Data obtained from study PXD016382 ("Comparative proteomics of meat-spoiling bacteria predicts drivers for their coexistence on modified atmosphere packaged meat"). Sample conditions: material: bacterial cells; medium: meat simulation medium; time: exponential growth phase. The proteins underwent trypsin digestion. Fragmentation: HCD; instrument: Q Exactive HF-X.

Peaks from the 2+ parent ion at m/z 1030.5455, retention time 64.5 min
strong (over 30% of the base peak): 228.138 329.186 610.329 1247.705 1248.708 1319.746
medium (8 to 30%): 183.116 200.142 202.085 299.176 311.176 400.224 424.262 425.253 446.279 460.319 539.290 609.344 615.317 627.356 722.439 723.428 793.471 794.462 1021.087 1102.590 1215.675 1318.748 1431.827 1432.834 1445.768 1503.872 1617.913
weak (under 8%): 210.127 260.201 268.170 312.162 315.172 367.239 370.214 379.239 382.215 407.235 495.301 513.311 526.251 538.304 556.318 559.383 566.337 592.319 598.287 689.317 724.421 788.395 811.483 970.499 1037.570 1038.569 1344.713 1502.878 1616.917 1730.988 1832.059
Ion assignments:
446.28 → y4
1102.59 → y10
1215.68 → y11 +L
1344.71 → y12 +E
1445.77 → y13 +T
202.09 → b2 +SN
315.17 → b3 +L
615.32 → b6 +SNV
598.29 → b6-NH3
Sequence: SNLSNVTELADDELISLAR - 0.90
Modifications: none
Theoretical neutral mass: 2059.0433 Da
Error: +16.1 ppm
Share of listed intensity explained: 11%
Cleavages seen: 7 of 18
Protein match: Coproporphyrinogen III oxidase (hemG, A0A1D2L3L6)
Protein positions: 357-375
Taxon: Brochothrix thermosphacta
Residues whose order the peaks leave open: S1-N2, S4-V6, A10-I15, S16-R19
Likely interfering peptide: QVTINALAPLGEEYVSILK [z=2] - b2 228.14, y2 260.20, b3 329.19, y4 460.32, b5 556.32, b6 627.36, b8 811.48, y9 1037.57, y11 1247.71, y12 1318.75, y13 1431.83, y15 1616.92